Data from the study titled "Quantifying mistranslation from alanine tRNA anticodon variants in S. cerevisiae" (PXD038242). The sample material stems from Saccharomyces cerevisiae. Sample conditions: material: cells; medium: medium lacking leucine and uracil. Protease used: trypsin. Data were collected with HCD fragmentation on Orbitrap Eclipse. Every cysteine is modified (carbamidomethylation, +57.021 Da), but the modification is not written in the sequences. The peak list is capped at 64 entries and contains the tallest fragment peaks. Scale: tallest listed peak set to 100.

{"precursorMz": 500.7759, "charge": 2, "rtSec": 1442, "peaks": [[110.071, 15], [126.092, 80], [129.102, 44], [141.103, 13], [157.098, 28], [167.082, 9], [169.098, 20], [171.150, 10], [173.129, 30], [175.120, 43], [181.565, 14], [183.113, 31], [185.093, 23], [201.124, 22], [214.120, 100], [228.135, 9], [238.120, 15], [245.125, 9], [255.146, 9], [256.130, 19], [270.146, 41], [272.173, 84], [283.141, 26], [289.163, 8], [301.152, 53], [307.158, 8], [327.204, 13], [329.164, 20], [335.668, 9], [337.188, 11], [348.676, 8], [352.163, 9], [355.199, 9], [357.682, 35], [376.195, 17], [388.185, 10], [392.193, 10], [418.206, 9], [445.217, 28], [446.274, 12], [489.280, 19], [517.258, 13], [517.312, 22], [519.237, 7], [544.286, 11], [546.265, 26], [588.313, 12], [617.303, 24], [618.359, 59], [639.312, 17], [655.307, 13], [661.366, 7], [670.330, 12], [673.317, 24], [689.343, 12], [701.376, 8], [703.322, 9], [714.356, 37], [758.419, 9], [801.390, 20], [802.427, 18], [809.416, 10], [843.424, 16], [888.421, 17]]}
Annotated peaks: 175.120 = y1; 446.274 = y3; 517.312 = y4; 618.359 = y5; 809.416 = b8-NH3; 256.130 = a3; 126.092 = immonium K(ac)-NH3
Best hit: (pyro)-QATVTATK(ac)R (90%)
Calculated mass: 999.5349 Da | Bond coverage: 4 of 8